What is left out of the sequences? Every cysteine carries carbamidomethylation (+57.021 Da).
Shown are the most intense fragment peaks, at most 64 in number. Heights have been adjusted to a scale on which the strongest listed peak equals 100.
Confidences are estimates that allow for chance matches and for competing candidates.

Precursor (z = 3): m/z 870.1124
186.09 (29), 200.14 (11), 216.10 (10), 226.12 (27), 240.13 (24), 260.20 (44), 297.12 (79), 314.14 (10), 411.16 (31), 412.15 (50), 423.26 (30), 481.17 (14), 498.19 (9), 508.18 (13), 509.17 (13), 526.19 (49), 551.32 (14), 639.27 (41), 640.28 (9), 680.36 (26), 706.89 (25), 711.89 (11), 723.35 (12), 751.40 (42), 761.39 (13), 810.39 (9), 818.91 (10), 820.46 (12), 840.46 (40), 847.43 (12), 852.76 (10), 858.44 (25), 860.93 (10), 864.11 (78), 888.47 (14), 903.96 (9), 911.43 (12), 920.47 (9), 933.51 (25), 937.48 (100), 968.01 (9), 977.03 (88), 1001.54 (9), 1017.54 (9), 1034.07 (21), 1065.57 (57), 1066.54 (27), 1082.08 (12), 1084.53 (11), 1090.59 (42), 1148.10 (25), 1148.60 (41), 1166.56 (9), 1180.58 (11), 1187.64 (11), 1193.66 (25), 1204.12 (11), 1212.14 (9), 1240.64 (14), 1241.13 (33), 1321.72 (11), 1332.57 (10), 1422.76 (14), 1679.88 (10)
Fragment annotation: y2 +LK 260.20, y3 +Y 423.26, y4 +Q 551.32, y5 +E 680.36, y6 +A 751.40, y7 +W 937.48, y8 +K 1065.57, y9 +K 1193.66, y10 +Q 1321.72, y11 +T 1422.76, y11^2+ 711.89, y13 +KE 1679.88, y13^2+ 840.46, y15^2+ +SV 933.51, y16^2+ +S 977.03, y18^2+ +NL 1090.59, y19^2+ +D 1148.10, y20^2+ +Q 1212.14, y21^2+ +G 1240.64, b2 +QG 186.09, b3 +Q 314.14, y7-17 920.47, y16-18^2+ 968.01, y18-17^2+ 1082.08, b3-17 297.12, b4-18 411.16, b4-17 412.15, b5-17 526.19, b6-17 639.27, b9-18 911.43, b19-18^2+ 1084.53, b20-17^2+ 1166.56, parent-18^3+ 864.11, y19^2+ isotope 1148.60, y21^2+ isotope 1241.13
Call: QGQDNLSSVKETQKKWAEQYLK - 0.99
Elemental formula: C114H182N32O38 | Precursor mass error: -5.3 ppm | Matched intensity: 74% | Bond coverage: 17 of 21 | Taxon: Homo sapiens | Residues whose order the peaks leave open: N5-L6, S8-V9, K10-E11, L21-K22

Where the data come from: Taxon: Homo sapiens. Experimental condition: clinical group: rheumatoid arthritis; material: CD14+ monocytes; method: LC-MS/MS Q Exactive. Protein digestion was performed with trypsin. Fragmentation used: HCD.